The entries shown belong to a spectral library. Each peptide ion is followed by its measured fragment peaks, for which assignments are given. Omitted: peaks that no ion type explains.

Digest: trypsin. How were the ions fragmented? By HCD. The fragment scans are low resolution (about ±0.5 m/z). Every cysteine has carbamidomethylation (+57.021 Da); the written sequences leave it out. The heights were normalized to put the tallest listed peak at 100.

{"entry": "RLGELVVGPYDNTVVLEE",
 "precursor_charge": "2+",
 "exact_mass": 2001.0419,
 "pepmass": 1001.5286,
 "peak_list": [[277.07, 8, "y2"], [456.33, 20, "b4"], [569.34, 21, "b5"], [640.52, 16, "a6"], [668.49, 44, "b6"], [739.61, 37, "a7"], [767.58, 100, "b7"], [768.47, 47, "b7+i"], [824.57, 45, "b8"], [825.39, 12, "b8+i"], [1056.66, 16, "a10"], [1084.74, 23, "b10"], [1085.67, 12, "b10+i"], [1199.77, 45, "b11"], [1200.76, 39, "b11+i"], [1313.77, 10, "b12"], [1397.86, 18, "b13-NH3"], [1414.89, 19, "b13"], [1514.03, 23, "b14"], [1515.01, 9, "b14+i"]]}
Estimated probability: 99%

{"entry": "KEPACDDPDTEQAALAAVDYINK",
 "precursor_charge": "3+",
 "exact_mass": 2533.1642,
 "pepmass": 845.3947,
 "peak_list": [[147.13, 18, "y1"], [240.17, 61, "b2-H2O"], [258.17, 24, "b2"], [261.20, 71, "y2"], [327.27, 22, "a3"], [374.27, 41, "y3"], [426.33, 19, "b4"], [537.36, 44, "y4"], [538.34, 16, "y4+i"], [586.30, 13, "b5"], [629.82, 13, "b11²⁺"], [652.38, 26, "y5"], [693.79, 12, "b12²⁺"], [701.39, 15, "b6"], [729.36, 38, "b13²⁺"], [751.50, 43, "y6"], [752.53, 16, "y6+i"], [798.39, 10, "b7-H2O"], [816.41, 96, "b7"], [817.41, 27, "b7+i"], [822.53, 100, "y7"], [823.52, 38, "y7+i"], [893.61, 65, "y8"], [894.65, 25, "y8+i"], [1006.72, 58, "y9"], [1007.70, 29, "y9+i"], [1028.51, 46, "b9"], [1029.54, 19, "b9+i"], [1077.70, 50, "y10"], [1078.69, 21, "y10+i"], [1111.54, 21, "b10-H2O"], [1129.55, 48, "b10"], [1130.55, 29, "b10+i"], [1148.77, 28, "y11"], [1149.86, 10, "y11+i"], [1258.61, 29, "b11"], [1259.60, 17, "b11+i"]]}
Estimated probability: 99%

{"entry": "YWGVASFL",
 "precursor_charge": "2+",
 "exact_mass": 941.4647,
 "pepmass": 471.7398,
 "peak_list": [[120.16, 100, "imm. F"], [132.15, 31, "y1"], [159.13, 16, "imm. W"], [279.14, 4, "y2"], [322.17, 10, "a2"], [350.17, 10, "b2"], [407.20, 10, "b3"], [437.30, 3, "y4"]]}
Estimated probability: 90%